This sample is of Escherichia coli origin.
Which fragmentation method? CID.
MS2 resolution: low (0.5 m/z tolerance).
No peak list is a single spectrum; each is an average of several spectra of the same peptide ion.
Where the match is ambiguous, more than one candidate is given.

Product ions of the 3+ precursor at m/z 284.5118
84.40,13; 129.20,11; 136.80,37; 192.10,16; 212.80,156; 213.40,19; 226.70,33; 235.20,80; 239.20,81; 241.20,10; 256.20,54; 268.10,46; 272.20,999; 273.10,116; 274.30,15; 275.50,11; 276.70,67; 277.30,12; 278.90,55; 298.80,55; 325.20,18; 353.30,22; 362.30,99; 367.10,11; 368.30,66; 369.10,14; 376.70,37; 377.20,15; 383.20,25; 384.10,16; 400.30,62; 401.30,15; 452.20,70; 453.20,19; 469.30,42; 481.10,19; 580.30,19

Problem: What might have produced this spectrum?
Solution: VRPVQPR - 0.98

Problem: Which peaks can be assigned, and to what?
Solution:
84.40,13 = ?; 129.20,11 = ?; 136.80,37 = y2²⁺; 192.10,16 = ?; 212.80,156 = ?; 213.40,19 = ?; 226.70,33 = b4²⁺; 235.20,80 = ?; 239.20,81 = b2-NH3; 241.20,10 = ?; 256.20,54 = b2; 268.10,46 = ?; 272.20,999 = y2; 273.10,116 = ?; 274.30,15 = ?; 275.50,11 = ?; 276.70,67 = ?; 277.30,12 = ?; 278.90,55 = ?; 298.80,55 = y5²⁺; 325.20,18 = ?; 353.30,22 = b3; 362.30,99 = ?; 367.10,11 = ?; 368.30,66 = ?; 369.10,14 = ?; 376.70,37 = y6²⁺; 377.20,15 = ?; 383.20,25 = y3-NH3; 384.10,16 = ?; 400.30,62 = y3; 401.30,15 = y3 isotope; 452.20,70 = b4; 453.20,19 = b4 isotope; 469.30,42 = ?; 481.10,19 = ?; 580.30,19 = ?

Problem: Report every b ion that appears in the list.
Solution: b2, b3 and b4.

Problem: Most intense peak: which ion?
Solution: The identity of the m/z 272.20 peak is y2: the last 2 residues (PR), charge 1+.